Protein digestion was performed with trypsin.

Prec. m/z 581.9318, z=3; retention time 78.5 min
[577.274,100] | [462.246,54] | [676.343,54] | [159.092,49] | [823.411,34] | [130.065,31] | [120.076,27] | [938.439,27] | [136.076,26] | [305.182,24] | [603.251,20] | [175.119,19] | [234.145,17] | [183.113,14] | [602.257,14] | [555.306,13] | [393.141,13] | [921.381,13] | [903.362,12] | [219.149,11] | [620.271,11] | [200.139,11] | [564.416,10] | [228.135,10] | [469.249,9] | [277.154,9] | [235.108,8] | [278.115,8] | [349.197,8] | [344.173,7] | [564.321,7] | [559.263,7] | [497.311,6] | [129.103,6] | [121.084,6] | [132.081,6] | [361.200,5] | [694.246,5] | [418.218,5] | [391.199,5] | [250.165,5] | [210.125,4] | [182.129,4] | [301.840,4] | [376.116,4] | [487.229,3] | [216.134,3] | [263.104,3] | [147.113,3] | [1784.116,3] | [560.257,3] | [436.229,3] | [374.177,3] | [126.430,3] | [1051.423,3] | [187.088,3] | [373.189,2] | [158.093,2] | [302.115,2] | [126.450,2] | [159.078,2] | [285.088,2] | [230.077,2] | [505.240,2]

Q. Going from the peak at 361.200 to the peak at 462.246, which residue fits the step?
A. gap=101.046; residue=threonine (T); residue mass=101.048

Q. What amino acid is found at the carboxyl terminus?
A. That is arginine (R).

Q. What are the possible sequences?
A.
#1 QVYNDWDFVDTWR - secure

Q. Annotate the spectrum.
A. imm(Y) (136.076); y1-17 (158.093); imm(W) (159.092); y1 (175.119); a2 (200.139); b2-18 (210.125); b2 (228.135); int ND (230.077); int DF-28 (235.108); int DF (263.104); int YN (278.115); int DW (302.115); y2-17 (344.173); y2 (361.200); b3-18 (373.189); b3 (391.199); int YND (393.141); y3 (462.246); b4-18 (487.229); b4 (505.240); y4-18 (559.263); y4 (577.274); b5-18 (602.257); b5 (620.271); y5 (676.343); y6 (823.411); b7-18 (903.362); b7 (921.381); y7 (938.439); b8-17 (1051.423)

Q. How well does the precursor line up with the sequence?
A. Using the theoretical m/z of 581.9302, one obtains an error of +2.7 ppm.

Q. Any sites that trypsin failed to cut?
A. No.

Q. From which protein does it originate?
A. NADP-dependent oxidoreductase domain-containing protein (SMACR_01090, A0A8S8ZGU4), residues 147 to 159.